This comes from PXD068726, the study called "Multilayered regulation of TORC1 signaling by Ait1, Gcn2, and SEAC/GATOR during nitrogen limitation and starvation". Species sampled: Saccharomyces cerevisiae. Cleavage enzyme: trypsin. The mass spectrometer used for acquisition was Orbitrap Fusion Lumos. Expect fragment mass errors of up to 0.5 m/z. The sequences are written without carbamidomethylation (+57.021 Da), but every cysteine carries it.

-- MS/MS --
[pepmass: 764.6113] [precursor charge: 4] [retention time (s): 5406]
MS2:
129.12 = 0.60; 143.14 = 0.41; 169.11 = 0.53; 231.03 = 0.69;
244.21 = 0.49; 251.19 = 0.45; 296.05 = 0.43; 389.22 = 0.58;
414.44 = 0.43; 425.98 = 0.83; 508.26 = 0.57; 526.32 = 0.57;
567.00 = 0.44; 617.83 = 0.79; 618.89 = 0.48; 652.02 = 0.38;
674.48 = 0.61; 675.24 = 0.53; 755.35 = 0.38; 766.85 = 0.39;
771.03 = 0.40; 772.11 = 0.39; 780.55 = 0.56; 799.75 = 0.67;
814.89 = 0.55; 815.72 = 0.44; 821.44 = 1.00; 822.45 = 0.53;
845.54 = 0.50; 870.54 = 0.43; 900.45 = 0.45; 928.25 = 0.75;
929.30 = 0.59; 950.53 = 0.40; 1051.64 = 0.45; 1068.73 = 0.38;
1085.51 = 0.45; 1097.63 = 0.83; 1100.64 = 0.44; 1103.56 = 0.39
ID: EETKKEGDDAPES[+79.9663]PDIHFEPVVHLEK (near certain)
Molecular formula: C130H200N33O50P | Theoretical neutral mass: 3054.3859 Da | Mass error: +9.9 ppm | Share of listed intensity explained: 34% | Backbone bonds with an ion: 7 of 25 | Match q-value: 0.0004 | Observed mass: 3054.416 Da | Stretches of unproven order: E1-A10, P11-S13, P14-H17, P20-V22, L24-K26
Ions assigned:
129.12  y1-H2O
231.03  a2
389.22  y3
526.32  y4
652.02  y16³⁺
780.55  y13²⁺
821.44  y7
822.45  y7 iso1
928.25  y15²⁺ or y16-H3PO4²⁺
950.53  y8
1097.63  y9
1103.56  b10